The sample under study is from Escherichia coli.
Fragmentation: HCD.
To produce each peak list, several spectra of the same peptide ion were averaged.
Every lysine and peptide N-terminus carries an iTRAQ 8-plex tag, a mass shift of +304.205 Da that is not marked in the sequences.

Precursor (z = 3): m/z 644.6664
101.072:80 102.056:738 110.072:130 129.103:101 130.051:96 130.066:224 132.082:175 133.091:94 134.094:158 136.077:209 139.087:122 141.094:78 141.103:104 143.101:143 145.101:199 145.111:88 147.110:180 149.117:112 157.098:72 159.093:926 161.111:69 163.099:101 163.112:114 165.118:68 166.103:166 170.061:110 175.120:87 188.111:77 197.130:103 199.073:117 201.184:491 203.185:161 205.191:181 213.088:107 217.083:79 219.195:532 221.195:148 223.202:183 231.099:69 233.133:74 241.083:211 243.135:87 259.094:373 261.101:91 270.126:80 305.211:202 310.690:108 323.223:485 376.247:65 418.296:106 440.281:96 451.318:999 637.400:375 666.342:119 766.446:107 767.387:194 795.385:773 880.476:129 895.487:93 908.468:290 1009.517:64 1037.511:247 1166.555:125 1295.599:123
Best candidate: Q[Gln->pyro-Glu]YSELEEEWK
Conf.: 99%
Modifications: cyclisation to pyroglutamate on Q1; Backbone bonds with an ion: 7 of 9; Protein match: Chaperone protein ClpB (clpB, P63284); Location: 454-463; Species: Escherichia coli; Residues the ladder does not order: Q1-S3
Matched peaks:
101.072 80 ?
102.056 738 imm. E
110.072 130 ?
129.103 101 ?
130.051 96 ?
130.066 224 ?
132.082 175 ?
133.091 94 ?
134.094 158 ?
136.077 209 imm. Y
139.087 122 ?
141.094 78 ?
141.103 104 ?
143.101 143 ?
145.101 199 ?
145.111 88 ?
147.110 180 ?
149.117 112 ?
157.098 72 ?
159.093 926 imm. W
161.111 69 ?
163.099 101 ?
163.112 114 ?
165.118 68 ?
166.103 166 ?
170.061 110 ?
175.120 87 ?
188.111 77 ?
197.130 103 ?
199.073 117 ?
201.184 491 ?
203.185 161 ?
205.191 181 ?
213.088 107 ?
217.083 79 ?
219.195 532 ?
221.195 148 ?
223.202 183 ?
231.099 69 ?
233.133 74 ?
241.083 211 ?
243.135 87 ?
259.094 373 ?
261.101 91 ?
270.126 80 ?
305.211 202 whole tag
310.690 108 y2-NH3++
323.223 485 ?
376.247 65 ?
418.296 106 ?
440.281 96 ?
451.318 999 y1
637.400 375 y2
666.342 119 b3
766.446 107 y3
767.387 194 a4
795.385 773 b4
880.476 129 a5
895.487 93 y4
908.468 290 b5
1009.517 64 a6
1037.511 247 b6
1166.555 125 b7
1295.599 123 b8